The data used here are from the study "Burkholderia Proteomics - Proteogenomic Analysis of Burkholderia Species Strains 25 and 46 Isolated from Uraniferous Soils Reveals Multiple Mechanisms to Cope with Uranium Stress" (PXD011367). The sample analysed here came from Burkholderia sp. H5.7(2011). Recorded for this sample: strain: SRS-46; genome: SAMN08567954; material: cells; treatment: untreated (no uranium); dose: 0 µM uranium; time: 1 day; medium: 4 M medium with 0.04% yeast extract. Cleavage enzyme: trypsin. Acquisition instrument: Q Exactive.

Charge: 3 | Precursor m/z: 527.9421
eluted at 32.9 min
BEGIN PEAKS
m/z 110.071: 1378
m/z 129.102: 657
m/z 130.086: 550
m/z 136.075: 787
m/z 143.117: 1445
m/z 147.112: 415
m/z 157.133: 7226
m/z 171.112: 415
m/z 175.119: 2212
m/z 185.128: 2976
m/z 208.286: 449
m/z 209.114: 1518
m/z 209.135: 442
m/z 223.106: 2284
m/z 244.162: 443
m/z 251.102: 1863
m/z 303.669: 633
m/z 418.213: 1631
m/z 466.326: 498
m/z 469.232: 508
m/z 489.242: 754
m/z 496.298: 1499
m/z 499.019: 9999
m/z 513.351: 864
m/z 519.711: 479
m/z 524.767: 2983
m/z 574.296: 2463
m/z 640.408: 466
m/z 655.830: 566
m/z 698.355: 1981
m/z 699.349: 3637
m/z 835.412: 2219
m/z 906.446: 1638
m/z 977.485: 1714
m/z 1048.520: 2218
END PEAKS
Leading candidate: SLAYVAAAHSDIAHR, 0.99
Calculated monoisotopic mass: 1580.8059 Da
Mass error: -0.9 ppm
Neutral mass: 1580.804 Da
Order not shown by the fragments: S1-A3, S10-D11, I12-H14
Ions assigned:
110.071  imm(H)
136.075  imm(Y)
175.119  y1
244.162  a3
418.213  y7 2+
489.242  y9 2+
496.298  y4
524.767  y10 2+
574.296  y11 2+
655.830  y12 2+
698.355  y6
835.412  y7
906.446  y8
977.485  y9
1048.520  y10